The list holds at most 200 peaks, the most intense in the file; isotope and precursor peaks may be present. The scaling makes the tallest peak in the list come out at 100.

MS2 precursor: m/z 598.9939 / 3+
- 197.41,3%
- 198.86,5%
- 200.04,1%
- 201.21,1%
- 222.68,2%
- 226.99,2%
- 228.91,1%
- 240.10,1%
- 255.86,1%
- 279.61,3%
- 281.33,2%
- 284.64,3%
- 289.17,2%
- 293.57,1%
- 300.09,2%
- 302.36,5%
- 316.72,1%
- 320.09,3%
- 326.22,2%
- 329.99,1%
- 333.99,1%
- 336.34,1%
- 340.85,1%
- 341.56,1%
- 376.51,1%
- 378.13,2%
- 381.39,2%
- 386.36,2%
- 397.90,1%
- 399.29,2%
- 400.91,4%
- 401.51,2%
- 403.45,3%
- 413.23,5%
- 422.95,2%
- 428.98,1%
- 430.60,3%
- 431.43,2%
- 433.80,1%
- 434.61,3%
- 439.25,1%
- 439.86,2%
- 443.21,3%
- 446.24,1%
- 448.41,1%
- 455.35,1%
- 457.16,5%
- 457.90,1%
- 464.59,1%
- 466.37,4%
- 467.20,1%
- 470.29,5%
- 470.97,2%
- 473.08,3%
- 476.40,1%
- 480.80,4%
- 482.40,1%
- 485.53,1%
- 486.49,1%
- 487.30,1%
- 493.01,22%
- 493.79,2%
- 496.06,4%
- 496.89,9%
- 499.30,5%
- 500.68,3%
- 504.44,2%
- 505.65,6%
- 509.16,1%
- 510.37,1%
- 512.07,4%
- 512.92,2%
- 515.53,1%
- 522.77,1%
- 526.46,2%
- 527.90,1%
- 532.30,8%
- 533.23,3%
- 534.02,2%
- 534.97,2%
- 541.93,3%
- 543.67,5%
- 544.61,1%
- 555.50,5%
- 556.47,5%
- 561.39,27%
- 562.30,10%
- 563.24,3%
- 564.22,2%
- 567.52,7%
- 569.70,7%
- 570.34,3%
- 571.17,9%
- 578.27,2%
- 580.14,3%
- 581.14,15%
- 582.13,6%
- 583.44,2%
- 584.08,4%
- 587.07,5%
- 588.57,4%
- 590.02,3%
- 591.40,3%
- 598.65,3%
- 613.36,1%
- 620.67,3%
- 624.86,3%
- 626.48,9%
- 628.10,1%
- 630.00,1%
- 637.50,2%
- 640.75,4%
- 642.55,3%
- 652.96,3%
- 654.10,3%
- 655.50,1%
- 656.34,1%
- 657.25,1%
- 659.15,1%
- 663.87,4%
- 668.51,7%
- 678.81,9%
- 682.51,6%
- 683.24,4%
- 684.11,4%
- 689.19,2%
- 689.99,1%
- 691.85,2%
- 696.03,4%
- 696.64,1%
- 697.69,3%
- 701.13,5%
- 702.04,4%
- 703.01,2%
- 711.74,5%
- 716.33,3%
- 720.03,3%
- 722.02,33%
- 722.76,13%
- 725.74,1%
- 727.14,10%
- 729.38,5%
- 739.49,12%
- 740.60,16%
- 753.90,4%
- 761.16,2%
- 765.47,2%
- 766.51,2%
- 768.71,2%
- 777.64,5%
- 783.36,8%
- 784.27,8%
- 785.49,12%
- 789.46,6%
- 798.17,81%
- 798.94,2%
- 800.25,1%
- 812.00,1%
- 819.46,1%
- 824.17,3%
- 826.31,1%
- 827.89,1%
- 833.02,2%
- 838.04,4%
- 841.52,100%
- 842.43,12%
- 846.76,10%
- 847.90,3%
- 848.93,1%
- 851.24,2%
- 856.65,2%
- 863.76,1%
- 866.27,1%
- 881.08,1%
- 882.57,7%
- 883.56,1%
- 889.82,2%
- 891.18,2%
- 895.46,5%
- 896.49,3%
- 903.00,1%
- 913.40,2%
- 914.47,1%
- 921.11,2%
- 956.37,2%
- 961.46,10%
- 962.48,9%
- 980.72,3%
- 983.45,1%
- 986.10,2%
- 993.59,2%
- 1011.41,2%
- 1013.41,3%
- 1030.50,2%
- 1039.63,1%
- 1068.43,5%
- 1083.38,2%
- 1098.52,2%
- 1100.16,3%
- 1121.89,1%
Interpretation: ISDDILKQVSETYRK 99%
Modifications: none
Chemical formula: C78H131N21O27
Calculated monoisotopic mass: 1793.9523 Da
Mass error: +4.2 ppm
Matched intensity: 28%
Backbone bonds with an ion: 8 of 14
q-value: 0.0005
Protein's organism: Trichococcus patagoniensis
Order not shown by the fragments: D4-I5, L6-K7, S10-T12, Y13-K15
Peak annotations:
y3: 466.37
y6: 783.36
y7: 882.57
y10++: 626.48
y12++: 740.60
y13++: 798.17
y14++: 841.52
b7: 785.49
y8-H2O++: 496.89
y3 13C: 467.20
y7 13C: 883.56

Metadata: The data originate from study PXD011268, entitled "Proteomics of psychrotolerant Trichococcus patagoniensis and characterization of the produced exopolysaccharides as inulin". Source species: Trichococcus patagoniensis. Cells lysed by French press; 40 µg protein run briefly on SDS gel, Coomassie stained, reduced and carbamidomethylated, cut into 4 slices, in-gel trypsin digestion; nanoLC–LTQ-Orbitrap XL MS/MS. Sample details: strain: DSM 18806T; material: cells; treatment: growth at 30 °C; extract: French press lysate, in-gel tryptic digest; fraction: gel slice a. Protease for the digest: trypsin. These are CID spectra. MS2 resolution: low (0.5 m/z tolerance).